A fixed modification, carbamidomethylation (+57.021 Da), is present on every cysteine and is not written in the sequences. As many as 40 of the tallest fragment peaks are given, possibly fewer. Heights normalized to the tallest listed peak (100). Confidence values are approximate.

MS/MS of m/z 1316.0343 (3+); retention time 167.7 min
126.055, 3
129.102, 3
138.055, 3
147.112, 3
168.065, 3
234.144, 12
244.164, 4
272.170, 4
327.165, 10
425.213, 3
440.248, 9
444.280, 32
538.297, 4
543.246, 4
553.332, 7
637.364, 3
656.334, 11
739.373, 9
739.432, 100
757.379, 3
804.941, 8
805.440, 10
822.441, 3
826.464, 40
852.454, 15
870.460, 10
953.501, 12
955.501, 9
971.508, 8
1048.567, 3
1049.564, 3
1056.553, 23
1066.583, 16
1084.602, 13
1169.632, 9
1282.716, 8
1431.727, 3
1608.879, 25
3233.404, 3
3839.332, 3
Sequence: LTGGGGNVTLTLPVNNLVNASDTGAPTQLLTESPPTPLSK picked at isotope +1
Reliability: fair, 80%
Assignments: 147.11 = y1+, 234.14 = y2+, 444.28 = y4+, 739.43 = y7+, 826.46 = y8+, 955.50 = y9+, 1056.55 = y10+, 1169.63 = y11+, 1282.72 = y12+, 1608.88 = y15+, 804.94 = y15++, 656.33 = b8+, 757.38 = b9+, 870.46 = b10+, 971.51 = b11+, 1084.60 = b12+, 129.10 = y1-H2O+, 425.21 = b6-H2O+, 739.37 = b9-H2O+, 852.45 = b10-H2O+, 953.50 = b11-H2O+, 1066.58 = b12-H2O+, 244.16 = a3+, 327.17 = internal PTQ, 440.25 = internal PTQL, 538.30 = internal PVNNL, 553.33 = internal PTQLL, 637.36 = internal PVNNLV, 805.44 = y15++ M+1

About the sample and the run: Species: Homo sapiens. The sample: method: strong cation exchange fractionation; extract: strong cation exchange peptide fraction; fraction: SCX fraction 3. The proteins had been digested by trypsin. Fragmentation was done with HCD.